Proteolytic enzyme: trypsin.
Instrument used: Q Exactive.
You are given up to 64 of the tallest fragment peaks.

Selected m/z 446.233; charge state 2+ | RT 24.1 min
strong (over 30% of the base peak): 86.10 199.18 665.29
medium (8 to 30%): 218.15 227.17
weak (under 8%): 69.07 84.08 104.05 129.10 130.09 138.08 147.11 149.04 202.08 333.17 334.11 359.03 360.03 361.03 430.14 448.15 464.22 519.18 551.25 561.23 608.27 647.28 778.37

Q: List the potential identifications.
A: IIGGSMDAK
Chance of being right: 99%

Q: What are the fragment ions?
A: 147.11 -> y_1; 218.15 -> y_2; 333.17 -> y_3; 464.22 -> y_4; 551.25 -> y_5; 608.27 -> y_6; 665.29 -> y_7; 778.37 -> y_8; 227.17 -> b_2; 129.10 -> y_1-H2O; 130.09 -> y_1-NH3; 647.28 -> y_7-H2O; 199.18 -> a_2; 202.08 -> internal-GGS; 334.11 -> internal-SMD; 84.08 -> imm K-NH3; 86.10 -> imm L/I; 104.05 -> imm M

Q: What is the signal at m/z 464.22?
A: The peak at m/z 464.22 is the ion y_4, which here means the last 4 residues (MDAK), charge 1+.

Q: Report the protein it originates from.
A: Haptoglobin (Hp, Q61646), residues 103 to 111.